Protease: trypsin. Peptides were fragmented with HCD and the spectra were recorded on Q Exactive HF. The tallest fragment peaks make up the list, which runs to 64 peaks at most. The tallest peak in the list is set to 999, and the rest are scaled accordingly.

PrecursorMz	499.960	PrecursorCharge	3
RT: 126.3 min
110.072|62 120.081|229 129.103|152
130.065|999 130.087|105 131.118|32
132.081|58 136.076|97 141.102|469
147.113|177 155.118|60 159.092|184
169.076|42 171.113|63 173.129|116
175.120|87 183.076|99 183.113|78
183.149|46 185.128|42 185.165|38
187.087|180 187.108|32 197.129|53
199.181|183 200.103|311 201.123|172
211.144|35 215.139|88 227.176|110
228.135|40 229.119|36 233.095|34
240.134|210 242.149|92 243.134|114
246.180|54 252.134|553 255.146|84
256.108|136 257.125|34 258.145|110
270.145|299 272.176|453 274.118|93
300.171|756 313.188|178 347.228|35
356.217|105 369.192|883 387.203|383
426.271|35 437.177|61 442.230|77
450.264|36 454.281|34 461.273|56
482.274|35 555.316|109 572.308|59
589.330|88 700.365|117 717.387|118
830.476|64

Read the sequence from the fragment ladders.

Given a precursor m/z of 499.960 and a charge of 3+, the neutral mass equals 1496.858 Da.

For the y series, read from the C-terminus and start from water plus a proton (19.018):
y1 147.113: +128.095 = K
y2 246.180: +99.067 = V
y3 347.228: +101.048 = T
y4 461.273: +114.045 = N
y5 589.330: +128.057 = Q
y6 717.387: +128.057 = Q
y7 830.476: +113.089 = L/I
Spacing between the final y ion and MH+: 667.39 = an unassigned stretch

From a start of one proton (1.007), the b ions read from the N-terminal end:
b2 200.103: +199.096 = a gap consistent with A + Q
b3 313.188: +113.085 = L/I
b4 426.271: +113.083 = L/I
b5 555.316: +129.045 = E

Joining the ladders at b 555.316 and y 830.476: 113.08 = L/I

These steps get as far as <199.096>LLELLQQNTVK, leaving the gaps open. Each L may be isoleucine.

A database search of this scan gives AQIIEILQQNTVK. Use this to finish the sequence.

Gap 199.096 -> AQ (199.096)
Whole peptide: calculated 1496.856 Da, measured 1496.858.

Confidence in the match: 0.99
Assigned peaks: b2 200.103; b3 313.188; y1 147.113; y1-H2O 129.103; y6 717.387; y6-NH3 700.365; b5 555.316; y1-NH3 130.087; b2-NH3 183.076; y5 589.330; y7 830.476; y5-NH3 572.308; y4 461.273; y2 246.180; b4 426.271; y3 347.228